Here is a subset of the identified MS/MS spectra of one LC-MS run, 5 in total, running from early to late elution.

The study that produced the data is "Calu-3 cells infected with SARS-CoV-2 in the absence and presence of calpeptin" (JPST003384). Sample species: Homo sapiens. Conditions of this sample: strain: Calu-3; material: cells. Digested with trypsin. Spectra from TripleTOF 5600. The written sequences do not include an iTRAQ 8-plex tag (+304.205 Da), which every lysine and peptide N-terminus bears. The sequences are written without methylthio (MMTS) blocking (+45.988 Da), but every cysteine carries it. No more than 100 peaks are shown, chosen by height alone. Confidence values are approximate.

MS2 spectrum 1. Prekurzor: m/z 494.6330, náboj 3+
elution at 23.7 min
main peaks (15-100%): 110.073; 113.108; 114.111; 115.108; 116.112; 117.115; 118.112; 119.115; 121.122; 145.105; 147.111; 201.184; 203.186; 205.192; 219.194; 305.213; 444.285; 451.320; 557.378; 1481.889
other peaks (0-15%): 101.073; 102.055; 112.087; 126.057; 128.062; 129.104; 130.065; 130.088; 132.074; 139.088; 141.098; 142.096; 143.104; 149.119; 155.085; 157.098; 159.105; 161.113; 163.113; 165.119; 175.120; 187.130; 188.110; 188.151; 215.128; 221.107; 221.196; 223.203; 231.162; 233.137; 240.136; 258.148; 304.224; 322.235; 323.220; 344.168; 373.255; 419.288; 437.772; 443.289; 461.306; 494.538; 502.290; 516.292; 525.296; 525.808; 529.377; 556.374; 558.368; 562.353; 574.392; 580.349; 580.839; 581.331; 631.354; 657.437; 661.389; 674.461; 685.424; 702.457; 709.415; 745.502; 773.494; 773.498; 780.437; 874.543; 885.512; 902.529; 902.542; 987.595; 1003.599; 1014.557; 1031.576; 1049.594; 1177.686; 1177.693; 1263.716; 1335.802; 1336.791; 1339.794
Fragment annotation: y(1) +K = 451.320, y(2) +E = 580.349, y(3) +E = 709.415, y(4) +A = 780.437, b(1) +R = 461.306, b(1)++ = 231.162, b(2) +L = 574.392, b(3) +Q = 702.457, b(4) +A = 773.494, b(5) +E = 902.542, b(6) +E = 1031.576, b(6)++ = 516.292, y(2)-H2O = 562.353, y(6)-H2O++ = 502.290, b(2)-NH3 = 557.378, b(3)-NH3 = 685.424, b(5)-NH3 = 885.512, b(6)-NH3 = 1014.557, a(3) = 674.461, a(4) = 745.502, a(5) = 874.543, precursor = 1481.889, E immonium = 102.055, R-NH3 immonium = 112.087, tag ion = 305.213, reporter = 113.108, reporter = 114.111, reporter = 115.108, reporter = 116.112, reporter = 117.115, reporter = 118.112, reporter = 119.115, reporter = 121.122
Proposed sequence: RLQAEEK
How sure: firm
Cleavages seen: 6 of 6

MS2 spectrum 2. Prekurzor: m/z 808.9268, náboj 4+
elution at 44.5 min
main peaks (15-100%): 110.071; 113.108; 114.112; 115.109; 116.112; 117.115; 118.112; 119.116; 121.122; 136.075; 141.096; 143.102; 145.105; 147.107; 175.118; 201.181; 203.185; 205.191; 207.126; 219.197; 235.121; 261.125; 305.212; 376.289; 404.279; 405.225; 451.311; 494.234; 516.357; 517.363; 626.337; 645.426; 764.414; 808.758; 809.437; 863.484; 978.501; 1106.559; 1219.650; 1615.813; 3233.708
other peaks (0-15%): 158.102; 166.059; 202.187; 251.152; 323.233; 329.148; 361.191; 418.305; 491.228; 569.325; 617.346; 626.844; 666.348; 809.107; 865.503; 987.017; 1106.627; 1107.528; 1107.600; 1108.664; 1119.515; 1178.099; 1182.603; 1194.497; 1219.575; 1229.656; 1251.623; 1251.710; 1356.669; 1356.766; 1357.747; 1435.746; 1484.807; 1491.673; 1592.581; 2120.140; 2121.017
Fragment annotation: y(1) +R = 175.118, y(3) +MV = 405.225, y(6) +PYV = 764.414, y(7) +V = 863.484, y(8) +D = 978.501, y(9) +Q = 1106.559, y(10) +L = 1219.650, b(1) +V = 404.279, b(2) +I = 517.363, b(3) +Q = 645.426, b(9)++ = 569.325, b(10)++ +N = 626.337, b(11)-NH3++ = 666.348, b(23)-NH3++ = 1356.669, a(1) = 376.289, internal PY = 261.125, internal PYVM = 491.228, internal HLQD = 494.234, H immonium = 110.071, Y immonium = 136.075, tag ion = 305.212, reporter = 113.108, reporter = 114.112, reporter = 115.109, reporter = 116.112, reporter = 117.115, reporter = 118.112, reporter = 119.116, reporter = 121.122, b(10)++ iso1 = 626.844
Proposed sequence: VIQPHGGGSNPLEGTQHLQDVPYVMVR
How sure: good
Cleavages seen: 12 of 26

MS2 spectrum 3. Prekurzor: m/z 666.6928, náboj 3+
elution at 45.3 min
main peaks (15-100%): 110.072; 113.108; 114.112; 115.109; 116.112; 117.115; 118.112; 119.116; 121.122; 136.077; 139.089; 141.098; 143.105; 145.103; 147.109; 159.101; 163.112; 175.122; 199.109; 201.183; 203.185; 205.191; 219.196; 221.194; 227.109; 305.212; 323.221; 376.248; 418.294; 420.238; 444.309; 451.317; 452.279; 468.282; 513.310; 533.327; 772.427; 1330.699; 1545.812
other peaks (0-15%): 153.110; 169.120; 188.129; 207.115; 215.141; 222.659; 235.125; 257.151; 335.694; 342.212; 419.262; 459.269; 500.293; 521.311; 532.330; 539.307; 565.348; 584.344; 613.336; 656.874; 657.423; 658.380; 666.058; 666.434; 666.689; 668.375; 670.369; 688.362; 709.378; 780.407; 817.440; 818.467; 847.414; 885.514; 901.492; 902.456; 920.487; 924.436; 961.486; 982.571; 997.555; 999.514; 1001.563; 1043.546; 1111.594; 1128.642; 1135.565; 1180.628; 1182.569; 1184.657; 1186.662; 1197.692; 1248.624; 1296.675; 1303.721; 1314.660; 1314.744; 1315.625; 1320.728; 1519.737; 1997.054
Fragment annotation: y(1) +R = 175.122, y(3) +IR = 444.309, y(3)++ = 222.659, y(5) +ED = 688.362, y(8)++ +PTL = 500.293, y(10)++ +PE = 613.336, b(1) +F = 452.279, b(2) +S = 539.307, b(6) = 999.514, y(5)-H2O = 670.369, y(9)-NH3 = 1111.594, b(2)-H2O = 521.311, b(3)-H2O = 668.375, a(3) = 658.380, tag ion = 305.212, reporter = 113.108, reporter = 114.112, reporter = 115.109, reporter = 116.112, reporter = 117.115, reporter = 118.112, reporter = 119.116, reporter = 121.122
Proposed sequence: FSFSPEPTLEDIRR
How sure: good
Cleavages seen: 7 of 13

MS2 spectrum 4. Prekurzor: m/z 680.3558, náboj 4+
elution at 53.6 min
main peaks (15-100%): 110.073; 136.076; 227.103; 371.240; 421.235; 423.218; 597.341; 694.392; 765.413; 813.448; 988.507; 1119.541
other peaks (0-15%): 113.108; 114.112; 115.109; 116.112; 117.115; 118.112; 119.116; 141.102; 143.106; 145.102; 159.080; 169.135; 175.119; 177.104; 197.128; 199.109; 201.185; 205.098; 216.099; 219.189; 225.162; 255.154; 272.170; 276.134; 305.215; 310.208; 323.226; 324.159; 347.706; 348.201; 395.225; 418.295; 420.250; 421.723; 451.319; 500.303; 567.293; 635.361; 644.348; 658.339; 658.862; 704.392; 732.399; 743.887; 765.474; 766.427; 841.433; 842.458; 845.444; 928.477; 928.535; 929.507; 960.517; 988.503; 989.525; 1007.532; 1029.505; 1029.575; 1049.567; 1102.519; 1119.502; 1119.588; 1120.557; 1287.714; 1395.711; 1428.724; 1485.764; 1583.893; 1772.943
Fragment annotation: y(1) +R = 175.119, y(2) +P = 272.170, y(3) +V = 371.240, y(5) +PE = 597.341, y(6) +P = 694.392, y(7) +A = 765.413, y(8) +Y = 928.477, b(1) +L = 418.295, b(4) +NDG = 704.392, b(5) +H = 841.433, b(5)++ = 421.235, b(6) +F = 988.507, b(7) +M = 1119.541, b(9)++ +PV = 658.339, b(11) +LG = 1485.764, b(13)++ +FG = 845.444, b(7)-NH3 = 1102.519, b(14)-H2O = 1772.943, a(5) = 813.448, a(6) = 960.517, internal PV = 197.128, internal PE-CO = 199.109, internal GF = 205.098, internal PE = 227.103, H immonium = 110.073, Y immonium = 136.076, reporter = 113.108, reporter = 114.112, reporter = 115.109, reporter = 116.112, reporter = 117.115, reporter = 118.112, reporter = 119.116
Proposed sequence: LNDGHFMPVLGFGTYAPPEVPR
How sure: firm
Cleavages seen: 15 of 21

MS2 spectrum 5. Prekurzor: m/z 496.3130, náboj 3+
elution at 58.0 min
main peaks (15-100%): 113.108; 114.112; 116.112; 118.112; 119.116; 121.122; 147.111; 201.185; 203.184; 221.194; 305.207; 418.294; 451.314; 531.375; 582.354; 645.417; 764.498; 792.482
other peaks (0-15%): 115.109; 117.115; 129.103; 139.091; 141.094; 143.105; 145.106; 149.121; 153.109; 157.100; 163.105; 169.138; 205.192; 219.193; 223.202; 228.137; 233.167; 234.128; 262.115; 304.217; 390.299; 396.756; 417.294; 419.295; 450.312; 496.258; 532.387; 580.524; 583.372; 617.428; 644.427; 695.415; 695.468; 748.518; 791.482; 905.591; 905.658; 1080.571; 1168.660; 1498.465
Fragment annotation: y(1) +K = 451.314, y(2) +M = 582.354, b(1) +L = 418.294, b(2) +L = 531.375, b(3) +N = 645.417, b(4) +F = 792.482, a(1) = 390.299, a(3) = 617.428, internal NF = 262.115, tag ion = 305.207, reporter = 113.108, reporter = 114.112, reporter = 115.109, reporter = 116.112, reporter = 117.115, reporter = 118.112, reporter = 119.116, reporter = 121.122, b(1) iso1 = 419.295
Proposed sequence: LLNFLMK
How sure: firm
Cleavages seen: 6 of 6